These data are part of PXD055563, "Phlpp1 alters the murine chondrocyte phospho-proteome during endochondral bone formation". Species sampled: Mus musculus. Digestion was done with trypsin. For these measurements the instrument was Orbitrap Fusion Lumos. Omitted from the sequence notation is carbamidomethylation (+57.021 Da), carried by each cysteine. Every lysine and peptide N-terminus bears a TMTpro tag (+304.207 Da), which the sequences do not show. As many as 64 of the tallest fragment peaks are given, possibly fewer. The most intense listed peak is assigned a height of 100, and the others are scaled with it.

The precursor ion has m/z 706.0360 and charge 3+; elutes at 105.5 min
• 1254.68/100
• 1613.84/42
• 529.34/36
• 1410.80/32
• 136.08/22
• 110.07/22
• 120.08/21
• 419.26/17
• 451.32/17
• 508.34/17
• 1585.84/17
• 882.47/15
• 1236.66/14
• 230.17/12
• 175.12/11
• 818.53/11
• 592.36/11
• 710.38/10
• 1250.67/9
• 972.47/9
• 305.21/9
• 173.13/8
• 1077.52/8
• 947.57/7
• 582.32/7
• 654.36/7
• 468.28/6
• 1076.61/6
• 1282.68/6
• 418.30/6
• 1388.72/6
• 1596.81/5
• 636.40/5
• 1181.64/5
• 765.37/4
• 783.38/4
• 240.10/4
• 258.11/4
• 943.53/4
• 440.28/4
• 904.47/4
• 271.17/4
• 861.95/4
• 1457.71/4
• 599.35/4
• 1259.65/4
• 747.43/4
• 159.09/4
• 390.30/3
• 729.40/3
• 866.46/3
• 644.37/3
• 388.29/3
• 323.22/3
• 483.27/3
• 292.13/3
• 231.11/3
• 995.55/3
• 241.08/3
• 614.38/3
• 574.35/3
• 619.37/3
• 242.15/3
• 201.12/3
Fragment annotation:
b10: 1613.84
imm(Y): 136.08
imm(H): 110.07
imm(F): 120.08
b1: 419.26
a10: 1585.84
b3: 710.38
b5: 972.47
whole tag: 305.21
b2: 582.32
b8: 1388.72
b10-NH3: 1596.81
y10: 1259.65
y7-H2O: 866.46
Suggested sequence: NYQFDFLRPQHSLF (0.99)
Mods: only the fixed ones
Calculated monoisotopic mass: 2115.0862 Da
Precursor error: -0.0 ppm
Explained intensity: 30%
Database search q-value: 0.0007
Precursor neutral mass: 2115.086 Da
Cleavage: one end was not made by the enzyme
Order not fixed by the main ion series: F6-R8, P9-Q10, H11-F14